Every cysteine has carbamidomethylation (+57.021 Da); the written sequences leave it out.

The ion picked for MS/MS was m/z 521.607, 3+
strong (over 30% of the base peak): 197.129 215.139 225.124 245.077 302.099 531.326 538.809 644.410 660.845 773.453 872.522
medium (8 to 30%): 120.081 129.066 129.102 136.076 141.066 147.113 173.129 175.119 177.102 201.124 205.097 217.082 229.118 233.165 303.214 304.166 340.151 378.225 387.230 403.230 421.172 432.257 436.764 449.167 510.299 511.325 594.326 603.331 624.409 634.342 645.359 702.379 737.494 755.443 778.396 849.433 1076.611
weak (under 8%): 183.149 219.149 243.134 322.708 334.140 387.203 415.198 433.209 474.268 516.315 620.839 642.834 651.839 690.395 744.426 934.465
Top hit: ELDEGFVEIVERK (prob. 99%)
Modifications: none | Cleavages seen: 11 of 12 | Precursor neutral mass: 1561.799 Da | Residues the ladder does not order: E1-L2
Peak annotations:
ion	m/z
imm F	120.081
y_1-H2O	129.102
y_1	147.113
int GF-CO	177.102
int LD-CO	201.124
int GF	205.097
a_2	215.139
int DE-CO	217.082
b_2-H2O	225.124
int LD	229.118
b_2	243.134
int DE	245.077
int DEG	302.099
y_2	303.214
int GFV	304.166
y_5++	322.708
int EGF	334.140
b_3-H2O	340.151
y_6-H2O++	378.225
y_6++	387.230
y_3	432.257
int EGFV	433.209
y_7++	436.764
int DEGF	449.167
y_8++	510.299
y_4	531.326
y_9++	538.809
y_10-H2O++	594.326
y_10++	603.331
y_5	644.410
y_11-H2O++	651.839
y_11++	660.845
y_6-H2O	755.443
y_6	773.453
y_7	872.522
y_9	1076.611

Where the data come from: Species listed for the study: Sulfurospirillum multivorans and Sulfurospirillum cavolei NBRC 109482. The sample: material: cells; extract: crude extract, short SDS gel cleanup. Digestion enzyme: trypsin. The fragmentation method was HCD, and the measurements were made on Orbitrap Fusion.